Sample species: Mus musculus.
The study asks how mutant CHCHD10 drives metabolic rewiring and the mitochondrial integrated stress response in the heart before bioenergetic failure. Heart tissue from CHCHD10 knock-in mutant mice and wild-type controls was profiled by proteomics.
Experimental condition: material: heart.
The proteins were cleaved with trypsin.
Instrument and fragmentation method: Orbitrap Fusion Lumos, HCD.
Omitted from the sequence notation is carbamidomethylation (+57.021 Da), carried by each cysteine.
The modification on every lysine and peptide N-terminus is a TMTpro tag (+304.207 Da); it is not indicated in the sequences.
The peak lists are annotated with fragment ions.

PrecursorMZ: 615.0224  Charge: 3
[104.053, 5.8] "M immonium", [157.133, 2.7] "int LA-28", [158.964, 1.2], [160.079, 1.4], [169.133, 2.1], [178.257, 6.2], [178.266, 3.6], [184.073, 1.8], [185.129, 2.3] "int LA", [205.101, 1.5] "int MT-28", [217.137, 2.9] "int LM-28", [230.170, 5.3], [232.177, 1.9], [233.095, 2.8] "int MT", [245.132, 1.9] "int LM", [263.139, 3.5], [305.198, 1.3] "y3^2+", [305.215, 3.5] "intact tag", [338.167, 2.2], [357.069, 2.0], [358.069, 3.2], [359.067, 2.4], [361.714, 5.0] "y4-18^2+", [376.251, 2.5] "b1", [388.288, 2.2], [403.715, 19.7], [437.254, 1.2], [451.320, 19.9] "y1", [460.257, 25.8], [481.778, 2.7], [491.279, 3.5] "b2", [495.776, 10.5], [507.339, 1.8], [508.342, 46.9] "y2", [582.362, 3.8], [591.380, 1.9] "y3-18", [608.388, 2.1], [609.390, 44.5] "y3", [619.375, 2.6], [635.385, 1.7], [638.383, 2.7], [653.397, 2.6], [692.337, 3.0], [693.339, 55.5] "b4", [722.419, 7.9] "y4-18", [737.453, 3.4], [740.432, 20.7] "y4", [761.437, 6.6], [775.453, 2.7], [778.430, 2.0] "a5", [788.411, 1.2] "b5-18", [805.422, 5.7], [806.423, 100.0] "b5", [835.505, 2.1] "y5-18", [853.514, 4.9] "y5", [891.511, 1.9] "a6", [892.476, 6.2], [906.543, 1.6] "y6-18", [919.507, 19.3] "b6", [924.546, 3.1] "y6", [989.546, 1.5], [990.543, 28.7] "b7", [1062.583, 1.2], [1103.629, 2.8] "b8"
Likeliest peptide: ADSDLLALMTGK
Reliability: confident
Modifications: only the fixed ones; Formula: C68[13C]14H141N15[15N]4O25S; Precursor error: +1.9 ppm; Share of listed intensity explained: 73%; Cleavages seen: 10 of 11; Source protein: Sterol carrier protein 2 (Scp2, P32020); Location: 500-511; Protein's organism: Mus musculus